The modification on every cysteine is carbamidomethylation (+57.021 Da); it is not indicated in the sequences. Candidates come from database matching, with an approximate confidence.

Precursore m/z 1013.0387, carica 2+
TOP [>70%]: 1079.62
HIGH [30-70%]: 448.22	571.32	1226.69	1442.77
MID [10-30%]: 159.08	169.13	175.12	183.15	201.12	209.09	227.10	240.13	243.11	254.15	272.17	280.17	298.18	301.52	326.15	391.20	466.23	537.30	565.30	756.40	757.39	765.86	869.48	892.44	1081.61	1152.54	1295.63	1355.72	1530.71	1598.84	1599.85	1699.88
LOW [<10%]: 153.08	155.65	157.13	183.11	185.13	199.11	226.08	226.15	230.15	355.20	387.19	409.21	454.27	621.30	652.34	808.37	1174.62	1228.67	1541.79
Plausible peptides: {"EPVTGVSEFPLLGQPAVER": 0.99}
Mods: none | Molecular formula: C91H145N23O29 | Calculated monoisotopic mass: 2024.0579 Da | Precursor error: +2.5 ppm | Explained intensity: 54% | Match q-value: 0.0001
Peak assignments: 159.08 [int. TG]; 175.12 [y1]; 183.11 [int. VT-H2O]; 199.11 [a2]; 201.12 [int. VT]; 209.09 [b2-H2O]; 227.10 [b2]; 298.18 [a3]; 355.20 [int. PVTG]; 409.21 [b4-H2O]; 454.27 [int. PVTGV]; 466.23 [b5-H2O]; 565.30 [b6-H2O]; 571.32 [y5]; 652.34 [b7-H2O]; 756.40 [y7]; 869.48 [y8]; 1079.62 [y10]; 1226.69 [y11]; 1355.72 [y12]; 1442.77 [y13]; 1598.84 [y15]; 1599.85 [y15 13C]; 1699.88 [y16]

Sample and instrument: Species sampled: Streptomyces peucetius subsp. caesius. Protein digestion was performed with trypsin. Spectra were recorded on Q Exactive HF using HCD fragmentation.